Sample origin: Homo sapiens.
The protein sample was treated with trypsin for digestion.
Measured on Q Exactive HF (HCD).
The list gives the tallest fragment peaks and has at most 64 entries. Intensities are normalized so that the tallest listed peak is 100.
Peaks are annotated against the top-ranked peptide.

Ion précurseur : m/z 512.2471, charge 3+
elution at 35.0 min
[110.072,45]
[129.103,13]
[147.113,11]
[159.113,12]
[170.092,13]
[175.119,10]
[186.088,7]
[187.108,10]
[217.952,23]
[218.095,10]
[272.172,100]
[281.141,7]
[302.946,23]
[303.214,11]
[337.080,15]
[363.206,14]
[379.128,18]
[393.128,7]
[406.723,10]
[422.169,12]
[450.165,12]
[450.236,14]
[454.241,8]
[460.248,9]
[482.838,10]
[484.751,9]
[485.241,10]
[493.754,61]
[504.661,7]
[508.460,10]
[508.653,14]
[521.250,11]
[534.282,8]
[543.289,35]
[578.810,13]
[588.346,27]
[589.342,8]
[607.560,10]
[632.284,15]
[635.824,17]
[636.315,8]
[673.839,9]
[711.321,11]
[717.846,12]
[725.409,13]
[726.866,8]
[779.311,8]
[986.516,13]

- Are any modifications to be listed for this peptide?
  The answer is yes: trioxidation on C2.

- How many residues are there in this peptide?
  The peptide is 14 residues long.

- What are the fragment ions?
  147.113 y1 +K | 303.214 y2 +R | 588.346 y5 +GLD | 725.409 y6 +H | 363.206 y6 2+ | 406.723 y7 2+ +S | 450.236 y8 2+ +S | 986.516 y9 +S | 493.754 y9 2+ | 543.289 y10 2+ +V | 578.810 y11 2+ +A | 635.824 y12 2+ +N | 711.321 y13 2+ +C(triox) | 379.128 b3 +IC(triox)N | 450.165 b4 +A | 129.103 y1-H2O | 484.751 y9-H2O 2+ | 485.241 y9-NH3 2+ | 534.282 y10-H2O 2+ | 422.169 a4 | 159.113 internal-VS-CO | 186.088 internal-NA | 187.108 internal-VS | 337.080 internal-C(triox)NA | 110.072 immonium H

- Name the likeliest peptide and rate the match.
  IC(triox)NAVSSSHGLDRK - 90%